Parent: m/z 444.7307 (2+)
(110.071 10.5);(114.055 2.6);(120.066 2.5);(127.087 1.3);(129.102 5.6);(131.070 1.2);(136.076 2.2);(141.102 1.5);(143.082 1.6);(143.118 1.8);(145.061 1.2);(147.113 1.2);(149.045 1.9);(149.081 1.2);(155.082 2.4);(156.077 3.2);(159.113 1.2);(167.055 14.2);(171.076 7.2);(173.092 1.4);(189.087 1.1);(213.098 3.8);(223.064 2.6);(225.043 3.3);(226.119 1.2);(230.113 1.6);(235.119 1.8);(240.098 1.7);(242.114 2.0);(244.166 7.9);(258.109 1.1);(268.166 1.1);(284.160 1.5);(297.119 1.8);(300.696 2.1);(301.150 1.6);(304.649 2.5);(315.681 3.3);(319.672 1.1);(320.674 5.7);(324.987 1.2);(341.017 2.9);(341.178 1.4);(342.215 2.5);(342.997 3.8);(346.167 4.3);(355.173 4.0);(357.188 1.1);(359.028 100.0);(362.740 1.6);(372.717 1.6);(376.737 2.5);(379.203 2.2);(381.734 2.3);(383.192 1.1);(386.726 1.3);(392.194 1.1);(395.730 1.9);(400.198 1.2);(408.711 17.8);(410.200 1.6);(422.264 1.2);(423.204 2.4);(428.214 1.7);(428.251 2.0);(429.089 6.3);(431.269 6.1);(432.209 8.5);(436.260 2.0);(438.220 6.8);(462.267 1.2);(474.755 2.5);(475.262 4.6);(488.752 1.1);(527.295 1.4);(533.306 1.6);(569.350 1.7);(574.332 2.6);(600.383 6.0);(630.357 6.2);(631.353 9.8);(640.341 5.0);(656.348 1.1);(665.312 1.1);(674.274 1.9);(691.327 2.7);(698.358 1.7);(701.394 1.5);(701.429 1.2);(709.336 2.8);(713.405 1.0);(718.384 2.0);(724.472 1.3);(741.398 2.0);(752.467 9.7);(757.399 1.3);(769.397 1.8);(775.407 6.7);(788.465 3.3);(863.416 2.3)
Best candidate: [+42.0106]-AGSGVRQAT (prob. 0.90)
Calculated mass: 887.4461 Da; Precursor mass error: +0.8 ppm; Share of listed intensity explained: 15%; Bond coverage: 7 of 8; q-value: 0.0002; Source protein: NADH dehydrogenase [ubiquinone] 1 alpha subcomplex subunit 6 (NDUFA6, P56556); Position in protein: 2-10; Species: Homo sapiens; Measured neutral mass: 887.447 Da; Order not fixed by the main ion series: R6-Q7
Explained peaks: 114.06 -> b1 | 120.07 -> y1 | 143.08 -> a2 | 171.08 -> b2 | 173.09 -> y2-18 | 230.11 -> a3 | 240.10 -> b3-18 | 258.11 -> b3 | 297.12 -> b4-18 | 301.15 -> y3-18 | 379.20 -> y8-18^2+ | 475.26 -> y4 | 574.33 -> y5 | 631.35 -> y6 | 698.36 -> b7 | 718.38 -> y7 | 741.40 -> a8 | 757.40 -> y8-18 | 769.40 -> b8 | 775.41 -> y8

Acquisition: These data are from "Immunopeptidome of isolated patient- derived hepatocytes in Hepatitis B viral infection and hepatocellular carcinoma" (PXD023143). Sampled organism(s): Homo sapiens. The sample: extract: HLA-I bound peptides (immunoprecipitation). No protease step here; the peptides were measured undigested. Spectra were acquired by HCD fragmentation; the instrument was Orbitrap Fusion Lumos.